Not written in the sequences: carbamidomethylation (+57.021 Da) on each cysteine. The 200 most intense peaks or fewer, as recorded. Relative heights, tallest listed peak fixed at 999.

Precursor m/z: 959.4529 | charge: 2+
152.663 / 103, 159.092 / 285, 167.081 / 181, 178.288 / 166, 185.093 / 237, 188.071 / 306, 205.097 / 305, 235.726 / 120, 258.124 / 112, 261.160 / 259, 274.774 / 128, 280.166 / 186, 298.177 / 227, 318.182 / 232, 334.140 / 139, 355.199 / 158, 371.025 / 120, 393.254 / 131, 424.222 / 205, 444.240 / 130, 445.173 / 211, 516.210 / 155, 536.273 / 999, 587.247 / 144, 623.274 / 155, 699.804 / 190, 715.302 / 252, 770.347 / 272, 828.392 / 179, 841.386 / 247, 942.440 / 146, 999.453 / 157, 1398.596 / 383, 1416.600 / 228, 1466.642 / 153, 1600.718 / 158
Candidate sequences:
- INEEHFATGSADGSIALW (90%)
Modified residues: none
Monoisotopic mass: 1916.8905 Da
Precursor mass error: +0.4 ppm
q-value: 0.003
Source protein: WD_REPEATS_REGION domain-containing protein (CELE_T02H6.1, A9D0C6)
Species: Caenorhabditis elegans
Precursor neutral mass: 1916.891 Da
Peptide ends: one end was not made by the enzyme
Stretches of unproven order: I1-H5, S10-S14, I15-A16
Peak labels: y_1+ = 205.10; y_2+ = 318.18; b_5+ = 623.27; b_6+ = 770.35; b_7+ = 841.39; b_8+ = 942.44; b_9+ = 999.45; b_14+ = 1416.60; b_16+ = 1600.72; b_14-H2O+ = 1398.60; b_14-H2O++ = 699.80; imm(W) = 159.09

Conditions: Taxonomy: Caenorhabditis elegans. The sample: strain: syp-4::ha(ie29); gfp::cosa-1(meIs8); genotype: HA-tagged SYP-4, GFP-tagged COSA-1; material: meiotic nuclei from germline; time: young adult (48 hours after L1); medium: peptone-enriched nematode growth medium with E. coli OP50; treatment: bait: anti-HA antibody (SYP-4::HA); extract: anti-HA immunoprecipitation, in-gel digestion. Peptides were produced with chymotrypsin as the protease.